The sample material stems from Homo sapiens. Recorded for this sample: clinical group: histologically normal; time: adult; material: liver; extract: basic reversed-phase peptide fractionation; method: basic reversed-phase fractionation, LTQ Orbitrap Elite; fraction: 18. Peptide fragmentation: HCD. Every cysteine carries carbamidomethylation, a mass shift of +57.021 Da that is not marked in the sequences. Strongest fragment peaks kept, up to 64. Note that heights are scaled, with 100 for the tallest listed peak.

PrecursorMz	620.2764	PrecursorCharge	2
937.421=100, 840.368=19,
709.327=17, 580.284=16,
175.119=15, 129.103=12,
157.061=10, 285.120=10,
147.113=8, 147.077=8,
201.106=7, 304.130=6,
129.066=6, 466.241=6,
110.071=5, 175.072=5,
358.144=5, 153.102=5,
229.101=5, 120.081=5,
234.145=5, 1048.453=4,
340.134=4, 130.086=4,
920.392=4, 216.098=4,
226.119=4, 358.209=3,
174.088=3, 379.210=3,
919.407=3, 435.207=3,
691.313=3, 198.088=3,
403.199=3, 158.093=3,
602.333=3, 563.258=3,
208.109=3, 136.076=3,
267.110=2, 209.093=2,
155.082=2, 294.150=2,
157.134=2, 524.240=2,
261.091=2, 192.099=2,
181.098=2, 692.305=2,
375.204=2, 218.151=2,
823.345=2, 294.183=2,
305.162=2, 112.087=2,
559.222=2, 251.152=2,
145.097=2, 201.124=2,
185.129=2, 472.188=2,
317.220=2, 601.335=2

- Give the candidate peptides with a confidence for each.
  #1 SSQPMENSGFR (99%)

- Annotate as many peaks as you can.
  imm(R-NH3) = 112.087, imm(F) = 120.081, a2 = 147.077, b2-H2O = 157.061, y1-NH3 = 158.093, b2 = 175.072, y1 = 175.119, SQ-H2O internal = 198.088, PM-CO internal = 201.106, SQ internal = 216.098, QP internal = 226.119, PM internal = 229.101, ME internal = 261.091, b3-H2O = 285.120, y2-NH3 = 305.162, PME-H2O internal = 340.134, PME internal = 358.144, y3 = 379.210, y4 = 466.241, PMEN internal = 472.188, y9-H2O²⁺ = 524.240, PMENS internal = 559.222, y5-NH3 = 563.258, y5 = 580.284, y6-H2O = 691.313, y6-NH3 = 692.305, y6 = 709.327, y7-NH3 = 823.345, y7 = 840.368, y8-H2O = 919.407, y8-NH3 = 920.392, y8 = 937.421, y9-NH3 = 1048.453

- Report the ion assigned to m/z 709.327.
  The peak at m/z 709.327 is the ion y6, which here means the last 6 residues (ENSGFR), charge 1+.